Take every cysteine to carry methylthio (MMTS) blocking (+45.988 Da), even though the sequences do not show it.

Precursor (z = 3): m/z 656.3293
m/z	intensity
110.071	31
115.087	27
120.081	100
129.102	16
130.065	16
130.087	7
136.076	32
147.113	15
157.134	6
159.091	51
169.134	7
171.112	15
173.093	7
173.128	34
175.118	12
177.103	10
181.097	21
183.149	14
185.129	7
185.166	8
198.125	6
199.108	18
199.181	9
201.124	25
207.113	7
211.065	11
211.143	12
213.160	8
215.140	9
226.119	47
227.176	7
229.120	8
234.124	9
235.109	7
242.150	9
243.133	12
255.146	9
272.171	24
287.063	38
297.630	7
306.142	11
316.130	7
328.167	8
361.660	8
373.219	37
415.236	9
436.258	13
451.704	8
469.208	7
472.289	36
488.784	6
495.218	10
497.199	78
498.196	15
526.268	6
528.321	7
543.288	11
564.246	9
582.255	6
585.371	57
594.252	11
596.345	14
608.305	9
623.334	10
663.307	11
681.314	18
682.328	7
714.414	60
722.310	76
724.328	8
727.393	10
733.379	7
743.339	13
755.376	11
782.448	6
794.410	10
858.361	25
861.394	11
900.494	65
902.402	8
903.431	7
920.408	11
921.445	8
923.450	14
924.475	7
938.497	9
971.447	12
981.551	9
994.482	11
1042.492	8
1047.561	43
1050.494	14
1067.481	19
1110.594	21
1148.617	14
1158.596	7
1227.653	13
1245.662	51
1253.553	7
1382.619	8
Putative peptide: HCPLPQPTFWELVTPR
Conf.: near certain, 99%
Observed mass: 1965.966 Da; Order taken from the database: H1-C2, P3-L4
Annotated peaks:
mz,ion
120.081,imm. F
497.199,b4
722.310,b6
900.494,y7
714.414,y6
585.371,y5
159.091,imm. W
1245.662,y10
226.119,internal-PQ
1047.561,y8
287.063,b2
373.219,y3
472.289,y4
173.128,internal-VT-CO
110.071,imm. H
201.124,internal-VT
272.171,y2
181.097,internal-PT-H2O
1067.481,b9
199.108,internal-PT
171.112,internal-PT-CO
1148.617,y9
183.149,internal-PL-CO
436.258,internal-PLPQ
1227.653,y10-H2O
175.118,y1
211.143,internal-PL
243.133,internal-EL
920.408,b8
594.252,b5
623.334,y10(2+)
564.246,internal-TFWE
215.140,internal-EL-CO
255.146,y2-NH3
902.402,b8-H2O
185.166,internal-LV-CO
213.160,internal-LV
361.660,b6(2+)
451.704,b8-H2O(2+)
316.130,internal-WE
469.208,a4
1253.553,b10
297.630,b5(2+)
198.125,internal-PQ-CO

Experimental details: The specimen is from Rattus norvegicus. Sample details: strain: BXH6 recombinant inbred; material: liver; genotype: wild type. Proteins were digested with trypsin. The instrument in this experiment was Orbitrap Exploris 480; ions were fragmented by HCD.